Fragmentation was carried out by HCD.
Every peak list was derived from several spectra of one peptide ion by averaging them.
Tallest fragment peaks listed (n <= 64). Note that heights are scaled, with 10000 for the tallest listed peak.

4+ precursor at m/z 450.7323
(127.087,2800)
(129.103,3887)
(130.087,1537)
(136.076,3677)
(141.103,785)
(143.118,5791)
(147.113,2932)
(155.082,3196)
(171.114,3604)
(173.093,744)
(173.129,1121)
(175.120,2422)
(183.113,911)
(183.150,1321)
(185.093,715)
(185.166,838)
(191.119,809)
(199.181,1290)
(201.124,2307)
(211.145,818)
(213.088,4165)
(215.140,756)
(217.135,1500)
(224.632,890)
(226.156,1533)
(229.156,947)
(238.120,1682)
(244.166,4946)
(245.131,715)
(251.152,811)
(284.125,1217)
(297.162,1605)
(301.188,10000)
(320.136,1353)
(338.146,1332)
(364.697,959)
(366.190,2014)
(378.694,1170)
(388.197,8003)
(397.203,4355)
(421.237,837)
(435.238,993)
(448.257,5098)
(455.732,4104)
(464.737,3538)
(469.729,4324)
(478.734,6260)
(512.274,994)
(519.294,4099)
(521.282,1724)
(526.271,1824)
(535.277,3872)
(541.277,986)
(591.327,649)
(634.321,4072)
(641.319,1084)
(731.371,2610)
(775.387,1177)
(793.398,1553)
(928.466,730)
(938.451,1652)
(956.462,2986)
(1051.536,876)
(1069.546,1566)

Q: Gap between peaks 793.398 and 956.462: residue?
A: Observed difference: 163.064. Matching residue: tyrosine (Y). Residue mass: 163.063.

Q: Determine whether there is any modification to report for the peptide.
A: None.

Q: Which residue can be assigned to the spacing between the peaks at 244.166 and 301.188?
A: The distance between the peaks is 57.022, which fits the residue mass of glycine (G), 57.021.

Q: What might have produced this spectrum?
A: EAHALRDYLPDAFGPK
How sure: 99%

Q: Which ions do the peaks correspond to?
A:
147.113,y1
244.166,y2
301.188,y3
448.257,y4
224.632,y4(2+)
519.294,y5
634.321,y6
731.371,y7
366.190,y7(2+)
338.146,b3
793.398,b7
397.203,b7(2+)
956.462,b8
478.734,b8(2+)
1069.546,b9
535.277,b9(2+)
641.319,b11(2+)
129.103,y1-H2O
130.087,y1-NH3
226.156,y2-H2O
320.136,b3-H2O
775.387,b7-H2O
388.197,b7-H2O(2+)
938.451,b8-H2O
469.729,b8-H2O(2+)
1051.536,b9-H2O
526.271,b9-H2O(2+)
173.093,a2
928.466,a8
127.087,int. GP-CO
155.082,int. GP
183.150,int. LP-CO
185.093,int. PD-CO
211.145,int. LP
213.088,int. PD
284.125,int. PDA
136.076,Imm-Y

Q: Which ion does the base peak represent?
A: The peak at m/z 301.188 comes from y3, that is, the last 3 residues (GPK), charge 1+.

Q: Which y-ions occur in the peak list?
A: y1, y2, y3, y4, y5, y6 and y7.

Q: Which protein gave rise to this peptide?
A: Cytidine deaminase (cdd, P0ABF6), residues 153 to 168.

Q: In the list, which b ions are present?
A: b3, b7, b8, b9 and b11.